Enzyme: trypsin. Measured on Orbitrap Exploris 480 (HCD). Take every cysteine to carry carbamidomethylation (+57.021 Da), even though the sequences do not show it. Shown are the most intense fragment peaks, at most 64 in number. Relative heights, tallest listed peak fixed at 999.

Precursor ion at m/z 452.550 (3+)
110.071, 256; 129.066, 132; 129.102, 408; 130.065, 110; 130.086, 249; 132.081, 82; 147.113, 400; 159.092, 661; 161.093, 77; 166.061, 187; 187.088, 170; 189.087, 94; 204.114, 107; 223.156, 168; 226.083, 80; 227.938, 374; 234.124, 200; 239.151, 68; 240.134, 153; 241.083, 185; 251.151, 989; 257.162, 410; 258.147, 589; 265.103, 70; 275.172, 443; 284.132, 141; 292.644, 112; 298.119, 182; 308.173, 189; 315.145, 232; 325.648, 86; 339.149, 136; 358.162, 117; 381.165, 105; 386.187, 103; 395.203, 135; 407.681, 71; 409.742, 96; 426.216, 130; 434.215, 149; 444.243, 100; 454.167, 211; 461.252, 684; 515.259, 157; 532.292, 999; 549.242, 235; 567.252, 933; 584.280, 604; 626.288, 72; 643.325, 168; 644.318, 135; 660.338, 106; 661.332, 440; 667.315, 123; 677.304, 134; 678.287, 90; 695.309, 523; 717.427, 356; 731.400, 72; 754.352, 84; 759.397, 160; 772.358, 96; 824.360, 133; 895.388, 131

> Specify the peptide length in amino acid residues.
12 amino acid residues.

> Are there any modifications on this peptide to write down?
No, nothing to report.

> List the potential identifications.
{"LHGSGDQEAWQK": 0.99}

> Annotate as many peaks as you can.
{"147.113": "y1", "275.172": "y2", "461.252": "y3", "532.292": "y4", "661.332": "y5", "251.151": "b2", "308.173": "b3", "395.203": "b4", "567.252": "b6", "284.132": "b6^2", "695.309": "b7", "824.360": "b8", "895.388": "b9", "129.102": "y1-H2O", "130.086": "y1-NH3", "257.162": "y2-H2O", "258.147": "y2-NH3", "515.259": "y4-NH3", "643.325": "y5-H2O", "772.358": "y6-NH3", "386.187": "y6-H2O^2", "434.215": "b5-H2O", "549.242": "b6-H2O", "677.304": "b7-H2O", "678.287": "b7-NH3", "339.149": "b7-H2O^2", "223.156": "a2", "667.315": "a7", "315.145": "int. WQ", "110.071": "imm H", "159.092": "imm W"}

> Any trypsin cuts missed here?
The peptide contains none.